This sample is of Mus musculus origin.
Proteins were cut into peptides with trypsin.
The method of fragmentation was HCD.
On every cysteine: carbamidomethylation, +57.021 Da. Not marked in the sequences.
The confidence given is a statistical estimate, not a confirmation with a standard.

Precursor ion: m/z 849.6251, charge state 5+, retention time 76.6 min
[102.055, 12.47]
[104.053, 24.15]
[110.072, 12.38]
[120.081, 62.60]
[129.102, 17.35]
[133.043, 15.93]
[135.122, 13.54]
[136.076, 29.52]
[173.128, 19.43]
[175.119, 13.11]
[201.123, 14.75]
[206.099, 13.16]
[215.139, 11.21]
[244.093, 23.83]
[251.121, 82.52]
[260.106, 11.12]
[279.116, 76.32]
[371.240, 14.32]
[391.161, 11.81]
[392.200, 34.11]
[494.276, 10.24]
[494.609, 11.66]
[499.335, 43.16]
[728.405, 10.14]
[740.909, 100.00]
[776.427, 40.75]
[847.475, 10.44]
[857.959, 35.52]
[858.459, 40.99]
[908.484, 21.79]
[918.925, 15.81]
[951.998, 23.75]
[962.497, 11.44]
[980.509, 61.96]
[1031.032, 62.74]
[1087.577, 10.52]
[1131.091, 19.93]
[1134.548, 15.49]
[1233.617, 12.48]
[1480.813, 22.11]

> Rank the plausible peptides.
MFIIDKVDGDVCSLNEFSITGSTYAPEGEVLKNDKPVR
Confidence in the match: 0.99
Alternative assignments: n/a

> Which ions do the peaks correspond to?
102.055  immonium E
104.053  immonium M
120.081  immonium F
133.043  immonium C(cam)
136.076  immonium Y
173.128  SL-CO internal
175.119  y1
201.123  SL internal
215.139  IT internal
244.093  NE internal
251.121  a2
260.106  VC internal
279.116  b2
371.240  y3
391.161  NEF internal
392.200  b3
494.276  y13+++
494.609  y13+++ isotope
499.335  y4
728.405  y6
740.909  y13++
776.427  y14++
847.475  b7
857.959  y15++
858.459  y15++ isotope
908.484  y16++
918.925  b16++
951.998  y17++
962.497  b8
980.509  y18++
1031.032  y19++
1087.577  y20++
1131.091  y21++
1134.548  b10
1233.617  b11
1480.813  y13

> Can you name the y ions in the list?
y1, y3, y4, y6, y13, y14, y15, y16, y17, y18, y19, y20 and y21.

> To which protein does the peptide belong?
Sarcoplasmic/endoplasmic reticulum calcium ATPase 1 (Atp2a1, Q8R429), residues 366 to 403.

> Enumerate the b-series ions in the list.
b2, b3, b7, b8, b10, b11 and b16.

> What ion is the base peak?
The ion observed at m/z 740.909 is y13++. It represents the last 13 residues (PEGEVLKNDKPVR), charge 2+.